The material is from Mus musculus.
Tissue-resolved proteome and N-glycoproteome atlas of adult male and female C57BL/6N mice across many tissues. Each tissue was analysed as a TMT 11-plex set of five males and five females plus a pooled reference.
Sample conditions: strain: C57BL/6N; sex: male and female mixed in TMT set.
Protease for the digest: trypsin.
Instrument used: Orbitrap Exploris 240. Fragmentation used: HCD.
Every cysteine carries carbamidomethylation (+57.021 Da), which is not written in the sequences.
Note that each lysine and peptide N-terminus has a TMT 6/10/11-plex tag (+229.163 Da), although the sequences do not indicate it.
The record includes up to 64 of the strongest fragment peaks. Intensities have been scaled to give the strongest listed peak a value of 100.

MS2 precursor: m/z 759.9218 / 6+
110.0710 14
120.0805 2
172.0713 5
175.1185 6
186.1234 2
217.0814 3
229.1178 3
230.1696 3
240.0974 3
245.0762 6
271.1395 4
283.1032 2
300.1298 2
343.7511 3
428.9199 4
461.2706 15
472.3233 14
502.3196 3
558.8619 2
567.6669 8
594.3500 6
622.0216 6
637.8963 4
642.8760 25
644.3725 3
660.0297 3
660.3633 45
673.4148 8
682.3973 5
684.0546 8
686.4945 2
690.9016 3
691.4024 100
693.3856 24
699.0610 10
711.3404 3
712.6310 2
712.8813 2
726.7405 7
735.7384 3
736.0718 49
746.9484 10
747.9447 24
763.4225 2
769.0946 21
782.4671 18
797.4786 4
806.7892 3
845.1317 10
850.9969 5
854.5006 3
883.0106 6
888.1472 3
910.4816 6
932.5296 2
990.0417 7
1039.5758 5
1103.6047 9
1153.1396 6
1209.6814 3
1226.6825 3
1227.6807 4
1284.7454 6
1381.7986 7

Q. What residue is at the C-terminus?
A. R = arginine.

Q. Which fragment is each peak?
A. imm(H) = 110.0710 | imm(F) = 120.0805 | int GN = 172.0713 | y1 = 175.1185 | int DE-CO = 217.0814 | int ID = 229.1178 | intact tag = 230.1696 | int DE = 245.0762 | int GNV = 271.1395 | int QGN = 300.1298 | b2++ = 343.7511 | y10+++ = 428.9199 | y11+++ = 461.2706 | y4 = 472.3233 | b5++ = 502.3196 | b6++ = 558.8619 | b12+++ = 567.6669 | y9++ = 594.3500 | b13+++ = 622.0216 | b8++ = 637.8963 | y10++ = 642.8760 | y6 = 644.3725 | b14+++ = 660.3633 | b9++ = 673.4148 | y11-H2O++ = 682.3973 | b2 = 686.4945 | y11++ = 691.4024 | b15+++ = 693.3856 | b16+++ = 736.0718 | b10++ = 746.9484 | y12++ = 747.9447 | b17+++ = 769.0946 | b11++ = 782.4671 | y13++ = 797.4786 | b18+++ = 806.7892 | b19+++ = 845.1317 | b12++ = 850.9969 | y14++ = 854.5006 | y15++ = 883.0106 | b20+++ = 888.1472 | b13++ = 932.5296 | b14++ = 990.0417 | b15++ = 1039.5758 | b16++ = 1103.6047 | b17++ = 1153.1396 | b18++ = 1209.6814 | y10 = 1284.7454 | y11 = 1381.7986

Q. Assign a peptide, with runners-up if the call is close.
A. VKPGYLGTAFAHYDVQVIDEQGNVLPPGKEGDIAIR, 99%

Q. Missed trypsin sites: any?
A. 1; cleavage was missed after K29.

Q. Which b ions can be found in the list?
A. b2, b5, b6, b8, b9, b10, b11, b12, b13, b14, b15, b16, b17, b18, b19 and b20.